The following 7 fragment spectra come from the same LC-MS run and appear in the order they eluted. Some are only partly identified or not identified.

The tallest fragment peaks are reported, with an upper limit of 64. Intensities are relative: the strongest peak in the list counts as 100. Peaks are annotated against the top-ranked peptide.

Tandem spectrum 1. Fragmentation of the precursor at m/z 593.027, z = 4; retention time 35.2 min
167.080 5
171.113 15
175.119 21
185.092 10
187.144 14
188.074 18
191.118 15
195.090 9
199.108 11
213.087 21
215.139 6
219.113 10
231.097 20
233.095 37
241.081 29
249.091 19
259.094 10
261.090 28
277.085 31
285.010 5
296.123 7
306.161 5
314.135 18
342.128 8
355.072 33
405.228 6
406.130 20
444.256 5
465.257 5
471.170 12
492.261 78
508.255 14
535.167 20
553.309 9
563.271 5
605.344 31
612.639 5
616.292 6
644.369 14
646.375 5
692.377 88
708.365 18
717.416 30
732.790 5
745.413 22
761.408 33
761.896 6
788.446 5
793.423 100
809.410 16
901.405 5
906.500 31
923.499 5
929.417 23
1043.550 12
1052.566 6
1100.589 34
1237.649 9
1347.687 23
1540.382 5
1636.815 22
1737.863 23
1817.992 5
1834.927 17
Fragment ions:
ion	m/z
internal PT-CO	171.113
y1	175.119
internal IT-CO	187.144
internal HG	195.090
internal PT	199.108
b2-CH4SO	213.087
internal IT	215.139
internal EE-CO	231.097
internal EE-H2O	241.081
a2	249.091
internal EE	259.094
b2	277.085
internal PTD-H2O	296.123
y2	306.161
internal PTD	314.135
b3-CH4SO	342.128
y3	405.228
b3	406.130
b4-CH4SO	471.170
y4	492.261
b4	535.167
y5	605.344
y6	692.377
y14^2+	761.408
y7	793.423
y8	906.500
y10	1100.589
y11	1237.649
y12-H2O	1347.687
y15	1636.815
y16	1737.863
y17	1834.927
Assignment: M[Oxidation]EEEPTDGVQHGHITSLSVMR
Confidence: 99%
Close rivals: none found
Formula: C97H157N29O36S2
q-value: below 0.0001

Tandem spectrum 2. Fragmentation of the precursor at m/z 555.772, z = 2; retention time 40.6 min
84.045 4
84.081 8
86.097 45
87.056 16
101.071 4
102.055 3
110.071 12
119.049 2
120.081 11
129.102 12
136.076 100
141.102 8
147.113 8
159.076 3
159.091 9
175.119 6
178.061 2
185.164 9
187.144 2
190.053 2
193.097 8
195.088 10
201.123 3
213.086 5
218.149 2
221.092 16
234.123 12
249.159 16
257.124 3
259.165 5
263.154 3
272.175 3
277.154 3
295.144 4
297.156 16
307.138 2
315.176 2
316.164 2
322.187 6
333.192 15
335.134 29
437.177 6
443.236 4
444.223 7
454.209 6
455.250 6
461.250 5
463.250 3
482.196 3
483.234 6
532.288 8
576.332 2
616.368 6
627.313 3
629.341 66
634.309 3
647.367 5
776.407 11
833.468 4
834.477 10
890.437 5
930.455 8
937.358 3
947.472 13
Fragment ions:
ion	m/z
Q-NH3 immonium	84.045
K-NH3 immonium	84.081
N immonium	87.056
Q immonium	101.071
F immonium	120.081
y1-H2O	129.102
Y immonium	136.076
y1	147.113
W immonium	159.091
a2	193.097
b2	221.092
internal PAQ	297.156
a3	307.138
y5^2+	315.176
y2-NH3	316.164
y2	333.192
b3	335.134
y3-H2O	443.236
y3-NH3	444.223
y3	461.250
internal PAQW	483.234
y4	532.288
y5	629.341
y6	776.407
y8-NH3	930.455
y8	947.472
Assignment: YGNFPAQWK
Confidence: 99%
Close rivals: none found
Formula: C54H71N13O13
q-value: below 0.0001

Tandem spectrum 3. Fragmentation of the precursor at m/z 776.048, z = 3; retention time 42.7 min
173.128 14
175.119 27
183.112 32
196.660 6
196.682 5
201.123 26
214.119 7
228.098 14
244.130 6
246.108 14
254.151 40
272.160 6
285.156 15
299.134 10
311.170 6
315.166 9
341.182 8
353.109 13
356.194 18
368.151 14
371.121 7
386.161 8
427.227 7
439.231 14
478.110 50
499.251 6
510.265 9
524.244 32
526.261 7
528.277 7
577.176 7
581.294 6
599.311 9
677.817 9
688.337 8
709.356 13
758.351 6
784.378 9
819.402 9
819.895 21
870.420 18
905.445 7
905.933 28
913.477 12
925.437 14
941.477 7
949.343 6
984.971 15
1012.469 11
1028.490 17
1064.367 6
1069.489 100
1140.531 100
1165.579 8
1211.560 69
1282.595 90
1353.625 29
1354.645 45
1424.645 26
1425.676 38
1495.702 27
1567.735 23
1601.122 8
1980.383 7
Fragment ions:
ion	m/z
a2	173.128
y1	175.119
b2-H2O	183.112
b2	201.123
internal AAA	214.119
internal SAS-H2O	228.098
internal AAT	244.130
internal SAS	246.108
b3-H2O	254.151
b3	272.160
internal AAAA	285.156
internal EGK	315.166
b4-H2O	341.182
b6-H2O	499.251
y4	524.244
y6	709.356
y18^2+	819.402
y20^2+	905.445
y8	925.437
y9	1012.469
y10	1069.489
y11	1140.531
y12	1211.560
y13	1282.595
y14	1353.625
y16	1495.702
Assignment: LSASSAATAAAAAAAAGSSEGKGYER
Confidence: 99%
Close rivals: none found
Formula: C95H156N30O38
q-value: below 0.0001

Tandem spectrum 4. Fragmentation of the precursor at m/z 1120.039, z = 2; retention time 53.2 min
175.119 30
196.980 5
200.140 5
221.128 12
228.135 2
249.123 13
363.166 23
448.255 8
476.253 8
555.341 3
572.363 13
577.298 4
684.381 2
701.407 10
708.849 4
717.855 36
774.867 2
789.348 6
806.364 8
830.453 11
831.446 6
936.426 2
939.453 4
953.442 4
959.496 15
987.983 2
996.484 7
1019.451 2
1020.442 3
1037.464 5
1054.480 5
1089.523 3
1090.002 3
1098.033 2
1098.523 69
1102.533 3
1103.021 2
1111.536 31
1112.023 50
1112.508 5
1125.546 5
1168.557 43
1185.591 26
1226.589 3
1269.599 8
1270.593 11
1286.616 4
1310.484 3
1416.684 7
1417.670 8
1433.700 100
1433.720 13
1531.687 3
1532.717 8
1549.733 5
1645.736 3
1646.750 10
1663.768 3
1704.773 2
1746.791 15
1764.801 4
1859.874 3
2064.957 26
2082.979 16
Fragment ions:
ion	m/z
y1	175.119
internal NI-CO	200.140
a2	221.128
internal NI	228.135
b2	249.123
b3	363.166
a4	448.255
b4	476.253
y4-NH3	555.341
y4	572.363
b5	577.298
y5-NH3	684.381
y5	701.407
y11-NH3^2+	708.849
y12^2+	774.867
b7-NH3	789.348
b7	806.364
y6	830.453
b8-NH3	936.426
b8	953.442
y7	959.496
b9-NH3	1037.464
b9	1054.480
precursor-NH3^2+	1111.536
y9-NH3	1168.557
y9	1185.591
y10-NH3	1269.599
y10-NH3 isotope	1270.593
y10	1286.616
y11-NH3	1416.684
y11	1433.700
y12-NH3	1531.687
y13-NH3	1645.736
y14-NH3	1746.791
y15-NH3	1859.874
b17	2064.957
Assignment: TFNITNDFTPEEEEQIRR
Confidence: 99%
Close rivals: none found
Formula: C96H147N27O35
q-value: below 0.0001

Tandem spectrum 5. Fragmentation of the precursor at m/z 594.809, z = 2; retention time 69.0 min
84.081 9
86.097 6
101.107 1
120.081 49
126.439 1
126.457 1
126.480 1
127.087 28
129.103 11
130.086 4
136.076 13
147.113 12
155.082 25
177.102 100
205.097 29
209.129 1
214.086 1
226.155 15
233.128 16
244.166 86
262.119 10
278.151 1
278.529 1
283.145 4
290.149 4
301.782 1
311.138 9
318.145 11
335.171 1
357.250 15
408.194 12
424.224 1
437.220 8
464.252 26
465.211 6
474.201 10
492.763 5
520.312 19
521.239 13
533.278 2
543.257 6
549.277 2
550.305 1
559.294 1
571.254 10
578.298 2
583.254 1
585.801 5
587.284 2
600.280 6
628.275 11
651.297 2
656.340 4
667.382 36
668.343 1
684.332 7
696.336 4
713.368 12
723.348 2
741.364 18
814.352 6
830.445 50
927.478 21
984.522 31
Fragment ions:
ion	m/z
K-NH3 immonium	84.081
L/I immonium	86.097
K immonium	101.107
F immonium	120.081
internal GP-CO	127.087
y1-H2O	129.103
y1-NH3	130.086
Y immonium	136.076
y1	147.113
internal GP	155.082
a2	177.102
b2	205.097
y2-H2O	226.155
y2	244.166
b3	262.119
internal YF-CO	283.145
internal YF	311.138
internal GPY	318.145
y3	357.250
internal PYF	408.194
internal FYL	424.224
y7^2+	464.252
internal FGPY	465.211
internal YFY	474.201
y8^2+	492.763
y4	520.312
internal PYFY	571.254
precursor-H2O^2+	585.801
internal YFYL	587.284
b6-H2O	651.297
y5	667.382
b7-H2O	814.352
y6	830.445
y8	984.522
Assignment: GFGPYFYLPK
Confidence: 99%
Close rivals: none found
Formula: C62H81N11O13
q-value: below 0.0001

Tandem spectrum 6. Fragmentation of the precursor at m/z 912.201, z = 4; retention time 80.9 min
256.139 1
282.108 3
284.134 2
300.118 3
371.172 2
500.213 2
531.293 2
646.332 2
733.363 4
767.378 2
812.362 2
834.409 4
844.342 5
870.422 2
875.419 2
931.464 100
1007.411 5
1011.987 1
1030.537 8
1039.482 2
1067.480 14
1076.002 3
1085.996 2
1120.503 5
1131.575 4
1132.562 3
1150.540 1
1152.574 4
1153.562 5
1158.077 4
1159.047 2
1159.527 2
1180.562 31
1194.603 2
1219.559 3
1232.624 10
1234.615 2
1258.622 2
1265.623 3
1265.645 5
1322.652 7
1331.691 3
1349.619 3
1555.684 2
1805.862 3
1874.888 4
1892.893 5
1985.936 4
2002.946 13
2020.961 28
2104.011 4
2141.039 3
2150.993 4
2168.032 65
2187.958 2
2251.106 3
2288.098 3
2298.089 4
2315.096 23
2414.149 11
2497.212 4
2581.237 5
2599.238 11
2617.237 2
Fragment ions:
ion	m/z
y5	646.332
y6	733.363
b15^2+	767.378
y7	834.409
y8	931.464
y9	1030.537
b21-NH3^2+	1076.002
y10	1131.575
y21-H2O^2+	1153.562
b11	1194.603
y11	1232.624
b12	1265.645
b13	1322.652
y12	1331.691
b18	1805.862
b19-H2O	1874.888
b19	1892.893
b20-H2O	2002.946
b20	2020.961
b21-NH3	2150.993
b21	2168.032
b22-CH4SO	2251.106
b22-NH3	2298.089
b22	2315.096
b23	2414.149
b24-H2O	2497.212
b25-NH3	2599.238
Assignment: HTRPGLLSM[Oxidation]ANAGPNTNGSQFFVTTVPTSWLDGR
Confidence: 90%
Close rivals: none found
Formula: C159H245N47O50S
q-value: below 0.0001

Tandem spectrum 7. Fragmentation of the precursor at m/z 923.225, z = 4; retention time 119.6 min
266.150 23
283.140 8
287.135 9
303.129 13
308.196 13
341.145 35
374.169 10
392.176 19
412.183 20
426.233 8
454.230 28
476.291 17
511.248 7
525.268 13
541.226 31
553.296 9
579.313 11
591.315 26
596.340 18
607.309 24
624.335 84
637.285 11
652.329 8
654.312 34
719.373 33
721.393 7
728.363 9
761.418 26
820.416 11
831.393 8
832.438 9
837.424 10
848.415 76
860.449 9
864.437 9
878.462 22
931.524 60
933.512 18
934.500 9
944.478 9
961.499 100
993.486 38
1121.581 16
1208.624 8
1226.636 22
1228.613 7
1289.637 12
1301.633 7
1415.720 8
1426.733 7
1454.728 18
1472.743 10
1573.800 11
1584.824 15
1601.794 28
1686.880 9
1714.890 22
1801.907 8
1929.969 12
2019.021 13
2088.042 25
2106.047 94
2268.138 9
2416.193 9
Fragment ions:
ion	m/z
internal PPA	266.150
internal PAN	283.140
y4-H2O	287.135
internal SGAS	303.129
internal LPP	308.196
internal PDQ	341.145
y5-H2O	374.169
y5	392.176
internal APDQ	412.183
internal PDQL	454.230
b5	511.248
internal PANEE	541.226
internal PPAPID	591.315
a6	596.340
b6-NH3	607.309
b6	624.335
y7	652.329
internal PANEEL	654.312
b7	721.393
b9	931.524
y11	1228.613
b14-NH3	1454.728
b15	1584.824
b19-NH3	1929.969
y20-H2O	2088.042
y20	2106.047
Assignment: VAPDQLPPLPANEELPPAPIDSSIDKWFFISGASA
Confidence: 60%
Close rivals: none found

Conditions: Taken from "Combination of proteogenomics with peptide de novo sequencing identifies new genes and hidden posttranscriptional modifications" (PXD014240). organism=Sordaria macrospora. Sample conditions: strain: R19027 (wild type); genotype: wild type; genome: PRJNA391581; material: mycelium; time: 7 days; medium: BMM liquid medium; method: trypsin digestion, pH 8. Proteins were subjected to digestion with trypsin.